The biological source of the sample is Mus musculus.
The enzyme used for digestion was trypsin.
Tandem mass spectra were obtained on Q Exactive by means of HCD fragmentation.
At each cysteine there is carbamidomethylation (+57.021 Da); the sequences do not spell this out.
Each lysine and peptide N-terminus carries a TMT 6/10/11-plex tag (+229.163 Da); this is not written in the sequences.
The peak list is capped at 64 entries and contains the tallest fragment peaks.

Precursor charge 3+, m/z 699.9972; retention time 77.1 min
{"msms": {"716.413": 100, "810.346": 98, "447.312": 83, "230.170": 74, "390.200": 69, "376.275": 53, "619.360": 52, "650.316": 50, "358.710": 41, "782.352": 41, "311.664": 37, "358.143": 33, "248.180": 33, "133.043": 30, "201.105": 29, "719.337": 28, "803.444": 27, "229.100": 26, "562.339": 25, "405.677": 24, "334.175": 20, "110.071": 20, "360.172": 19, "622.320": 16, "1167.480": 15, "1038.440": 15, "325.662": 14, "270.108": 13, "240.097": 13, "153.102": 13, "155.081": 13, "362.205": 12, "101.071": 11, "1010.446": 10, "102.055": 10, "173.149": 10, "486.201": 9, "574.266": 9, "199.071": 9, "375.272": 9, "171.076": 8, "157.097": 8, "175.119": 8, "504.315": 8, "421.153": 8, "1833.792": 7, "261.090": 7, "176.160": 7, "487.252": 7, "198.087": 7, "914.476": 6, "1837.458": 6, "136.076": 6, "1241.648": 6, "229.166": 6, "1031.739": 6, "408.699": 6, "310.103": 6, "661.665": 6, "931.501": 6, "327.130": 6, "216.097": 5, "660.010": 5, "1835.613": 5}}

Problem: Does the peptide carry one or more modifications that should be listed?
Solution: No, none to report.

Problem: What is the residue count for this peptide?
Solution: 14 residues in total.

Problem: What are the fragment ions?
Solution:
376.275: y1
447.312: y2
562.339: y3
619.360: y4
716.413: y5
358.710: y5^2
803.444: y6
931.501: y7
390.200: b1
487.252: b2
650.316: b3
810.346: b4
1038.440: b6
1167.480: b7
914.476: y7-NH3
362.205: a1
622.320: a3
782.352: a4
1010.446: a6
155.081: internal PG
198.087: internal QS-H2O
201.105: internal PM-CO
216.097: internal QS
229.100: internal PM
261.090: internal ME
270.108: internal PGD
358.143: internal PME
421.153: internal PYC
486.201: internal PMEQ
101.071: imm(Q)
102.055: imm(E)
133.043: imm(C(cam))
136.076: imm(Y)
230.170: tag ion

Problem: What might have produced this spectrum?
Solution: CPYCPMEQSPGDAK (99%)

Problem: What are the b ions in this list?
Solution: b1, b2, b3, b4, b6 and b7.

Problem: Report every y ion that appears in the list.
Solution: y1, y2, y3, y4, y5, y6 and y7.